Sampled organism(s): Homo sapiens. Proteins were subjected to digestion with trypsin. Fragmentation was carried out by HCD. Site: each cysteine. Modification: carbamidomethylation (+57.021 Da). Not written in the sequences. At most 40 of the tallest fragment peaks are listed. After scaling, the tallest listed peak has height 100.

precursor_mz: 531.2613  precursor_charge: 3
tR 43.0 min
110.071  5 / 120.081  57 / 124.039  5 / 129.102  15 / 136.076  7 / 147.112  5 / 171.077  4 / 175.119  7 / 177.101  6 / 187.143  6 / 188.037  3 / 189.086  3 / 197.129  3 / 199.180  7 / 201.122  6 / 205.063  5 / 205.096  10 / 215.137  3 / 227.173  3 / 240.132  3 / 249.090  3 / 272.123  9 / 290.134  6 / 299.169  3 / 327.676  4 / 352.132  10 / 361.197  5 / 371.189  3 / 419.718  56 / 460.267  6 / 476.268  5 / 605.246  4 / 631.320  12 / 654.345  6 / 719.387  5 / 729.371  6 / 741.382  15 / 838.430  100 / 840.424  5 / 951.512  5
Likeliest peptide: FGM[Oxidation]TSTIPSGHVWR
Probability correct: 0.99
Mods: oxidation on M3
Chemical formula: C71H106N20O20S
Monoisotopic mass: 1590.7613 Da
Cleavages seen: 10 of 13
Protein: NXPE family member 4 (NXPE4, Q6UWF7)
Species: Homo sapiens
Observed mass: 1590.762 Da
Peaks accounted for: 838.430 y7; 120.081 F immonium; 419.718 y7^2; 741.382 y6; 205.096 b2; 352.132 b3; 272.123 int(TST-H2O); 175.119 y1; 187.143 int(TI-CO); 460.267 y3; 290.134 int(TST); 177.101 a2; 654.345 y5; 361.197 y2; 205.063 int(GM[Oxidation]); 951.512 y8; 110.071 H immonium; 327.676 y5^2; 171.077 int(TS-H2O); 371.189 y6^2; 197.129 int(TI-H2O); 249.090 int(M[Oxidation]T); 189.086 int(TS); 215.137 int(TI); 299.169 y4^2